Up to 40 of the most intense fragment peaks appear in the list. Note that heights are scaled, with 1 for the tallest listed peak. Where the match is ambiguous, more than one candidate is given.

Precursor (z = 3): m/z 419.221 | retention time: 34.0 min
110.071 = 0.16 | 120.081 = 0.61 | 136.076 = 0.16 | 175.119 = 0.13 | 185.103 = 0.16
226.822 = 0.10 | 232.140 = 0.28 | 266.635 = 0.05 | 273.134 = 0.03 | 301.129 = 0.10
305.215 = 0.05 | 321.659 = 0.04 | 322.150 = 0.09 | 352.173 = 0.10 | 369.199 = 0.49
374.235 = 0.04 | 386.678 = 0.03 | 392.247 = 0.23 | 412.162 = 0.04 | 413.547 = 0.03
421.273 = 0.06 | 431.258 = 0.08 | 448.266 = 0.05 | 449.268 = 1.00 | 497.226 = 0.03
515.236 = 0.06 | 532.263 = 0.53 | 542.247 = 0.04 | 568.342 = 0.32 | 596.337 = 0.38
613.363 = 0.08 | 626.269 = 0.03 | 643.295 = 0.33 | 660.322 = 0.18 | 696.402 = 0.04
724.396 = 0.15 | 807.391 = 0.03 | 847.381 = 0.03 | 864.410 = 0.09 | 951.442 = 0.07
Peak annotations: [(175.119, "y1 +R"), (232.140, "y2 +G"), (369.199, "y3 +H"), (185.103, "y3²⁺"), (532.263, "y4 +Y"), (266.635, "y4²⁺"), (660.322, "y5 +Q"), (807.391, "y6 +F"), (864.410, "y7 +G"), (392.247, "b1 +(+304.21)-S"), (449.268, "b2 +G"), (596.337, "b3 +F"), (724.396, "b4 +Q"), (352.173, "y3-NH3"), (515.236, "y4-NH3"), (643.295, "y5-NH3"), (322.150, "y5-NH3²⁺"), (847.381, "y7-NH3"), (431.258, "b2-H2O"), (421.273, "a2"), (568.342, "a3"), (696.402, "a4"), (413.547, "precursor-NH3³⁺"), (273.134, "internal-YH-CO"), (301.129, "internal-YH"), (110.071, "imm(H)"), (120.081, "imm(F)"), (136.076, "imm(Y)"), (305.215, "tag ion")]
Leading candidate: (+304.21)-SGFQYHGR
ID confidence: 0.99
Modified residues: a TMTpro tag on the N-terminus; Molecular formula: C50[13C]7H83N15[15N]2O15; Matched intensity: 91%; Backbone bonds with an ion: 7 of 7; Precursor neutral mass: 1254.641 Da; Stretches of unproven order: none

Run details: Digestion was done with trypsin. The spectra were recorded on Orbitrap Fusion Lumos.